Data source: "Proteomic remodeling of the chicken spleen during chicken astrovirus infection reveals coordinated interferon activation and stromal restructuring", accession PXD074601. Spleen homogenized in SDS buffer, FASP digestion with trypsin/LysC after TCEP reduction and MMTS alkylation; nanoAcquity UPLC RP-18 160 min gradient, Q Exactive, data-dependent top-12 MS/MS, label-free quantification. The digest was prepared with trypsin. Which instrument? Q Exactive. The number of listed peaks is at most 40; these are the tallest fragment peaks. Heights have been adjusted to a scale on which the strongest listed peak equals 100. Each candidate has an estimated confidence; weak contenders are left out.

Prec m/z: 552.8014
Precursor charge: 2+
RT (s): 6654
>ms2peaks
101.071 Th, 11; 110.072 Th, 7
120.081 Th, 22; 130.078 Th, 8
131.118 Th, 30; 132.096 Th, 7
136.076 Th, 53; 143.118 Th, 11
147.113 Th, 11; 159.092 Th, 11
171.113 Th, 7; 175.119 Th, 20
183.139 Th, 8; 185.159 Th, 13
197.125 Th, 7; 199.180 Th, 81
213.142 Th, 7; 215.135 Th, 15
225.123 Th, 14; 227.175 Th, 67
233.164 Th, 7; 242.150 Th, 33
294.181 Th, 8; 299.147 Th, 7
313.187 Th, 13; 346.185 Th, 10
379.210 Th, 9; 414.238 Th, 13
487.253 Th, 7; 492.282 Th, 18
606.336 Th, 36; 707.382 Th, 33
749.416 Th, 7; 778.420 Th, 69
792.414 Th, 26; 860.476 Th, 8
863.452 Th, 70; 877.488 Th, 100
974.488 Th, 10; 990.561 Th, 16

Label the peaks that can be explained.
imm. Q 101.071, imm. F 120.081, imm. W 159.092, y1 175.119, b2-17 225.123, b2 242.150, b3 313.187, y3 346.185, y5 606.336, y6 792.414, y7 863.452, y8-17 974.488

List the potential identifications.
LQAWLFGNR, very high, 99%
Apparently also in the isolation window: ILVATNLFGR, charge 2, m/z 552.33; its peaks: b2 227.175, y3 379.210, y6 707.382, y7 778.420, y8 877.488